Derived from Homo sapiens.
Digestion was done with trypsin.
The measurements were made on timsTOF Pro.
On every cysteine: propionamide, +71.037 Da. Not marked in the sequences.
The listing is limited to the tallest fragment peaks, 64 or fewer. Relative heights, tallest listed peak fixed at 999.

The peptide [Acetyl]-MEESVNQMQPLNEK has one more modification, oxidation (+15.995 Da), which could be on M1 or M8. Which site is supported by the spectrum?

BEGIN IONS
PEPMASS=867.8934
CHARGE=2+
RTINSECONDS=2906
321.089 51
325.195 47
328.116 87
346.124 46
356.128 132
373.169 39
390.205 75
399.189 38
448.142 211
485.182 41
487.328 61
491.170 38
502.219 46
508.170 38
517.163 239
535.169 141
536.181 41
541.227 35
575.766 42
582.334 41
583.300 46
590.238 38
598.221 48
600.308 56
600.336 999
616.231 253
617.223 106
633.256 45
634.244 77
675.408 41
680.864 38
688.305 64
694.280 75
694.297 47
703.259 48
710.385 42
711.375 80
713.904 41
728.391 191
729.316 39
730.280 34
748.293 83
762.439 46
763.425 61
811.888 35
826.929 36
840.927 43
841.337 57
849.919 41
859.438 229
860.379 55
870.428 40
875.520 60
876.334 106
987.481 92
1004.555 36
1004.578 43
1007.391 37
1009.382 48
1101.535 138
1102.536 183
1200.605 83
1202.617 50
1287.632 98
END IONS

[Acetyl]-M[Oxidation]EESVNQMQPLNEK, modified at M1. Agreement with b3+ at 448.142, b4+ at 535.169 and y7+ at 859.438 is found for M1 but not for M8.

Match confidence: very high
Identified fragments: {"int(EES-H2O)": 328.116, "int(EES)": 346.124, "y3-NH3+": 373.169, "y3+": 390.205, "b3+": 448.142, "b4-H2O+": 517.163, "b4+": 535.169, "y5-H2O+": 582.334, "y5-NH3+": 583.300, "y5+": 600.336, "b5-H2O+": 616.231, "b5+": 634.244, "y6-H2O+": 710.385, "y6-NH3+": 711.375, "y6+": 728.391, "b6-H2O+": 730.280, "b6+": 748.293, "y7+": 859.438, "b7+": 876.334, "y8+": 987.481, "b8+": 1007.391, "y9+": 1101.535, "y9+ iso1": 1102.536, "y10+": 1200.605, "y11+": 1287.632}